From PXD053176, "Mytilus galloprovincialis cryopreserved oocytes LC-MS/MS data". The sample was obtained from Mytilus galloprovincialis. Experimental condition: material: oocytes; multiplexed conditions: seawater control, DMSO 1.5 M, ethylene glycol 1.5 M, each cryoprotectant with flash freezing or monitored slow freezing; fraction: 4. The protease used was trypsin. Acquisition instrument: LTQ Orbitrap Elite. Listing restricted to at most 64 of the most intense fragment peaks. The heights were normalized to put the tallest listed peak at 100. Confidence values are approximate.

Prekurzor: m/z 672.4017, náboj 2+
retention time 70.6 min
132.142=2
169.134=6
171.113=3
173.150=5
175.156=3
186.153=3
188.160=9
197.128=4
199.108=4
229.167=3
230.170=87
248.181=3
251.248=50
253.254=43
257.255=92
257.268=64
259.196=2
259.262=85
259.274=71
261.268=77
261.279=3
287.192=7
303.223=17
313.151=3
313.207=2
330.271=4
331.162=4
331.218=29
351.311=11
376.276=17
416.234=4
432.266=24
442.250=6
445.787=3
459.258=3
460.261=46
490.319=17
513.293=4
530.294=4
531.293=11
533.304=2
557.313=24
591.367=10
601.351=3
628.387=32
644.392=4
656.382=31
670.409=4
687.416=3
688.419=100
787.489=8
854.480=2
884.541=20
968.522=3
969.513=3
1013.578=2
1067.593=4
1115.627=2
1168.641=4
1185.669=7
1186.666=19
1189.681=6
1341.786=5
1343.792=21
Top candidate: [+229.1629]-TEPVPTNK[+229.1629] [99%]
Modified residues: a TMT 6/10/11-plex tag on the N-terminus and a TMT 6/10/11-plex tag on K8; Elemental formula: C54[13C]8H104N12[15N]2O18; Calculated mass: 1342.7862 Da; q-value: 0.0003; Protein's organism: Mytilus galloprovincialis; Precursor neutral mass: 1342.789 Da; Order taken from the database: none
Annotation:
mz,ion
688.419,y4
230.170,cleaved tag
460.261,b2
628.387,a4
656.382,b4
331.218,b1
432.266,a2
557.313,b3
1343.792,p
884.541,y6
303.223,a1
376.276,y1
490.319,y2
591.367,y3
787.489,y5
442.250,b2-18
670.409,y4-18
313.151,internal-PTN
968.522,b7
1013.578,y7
854.480,b6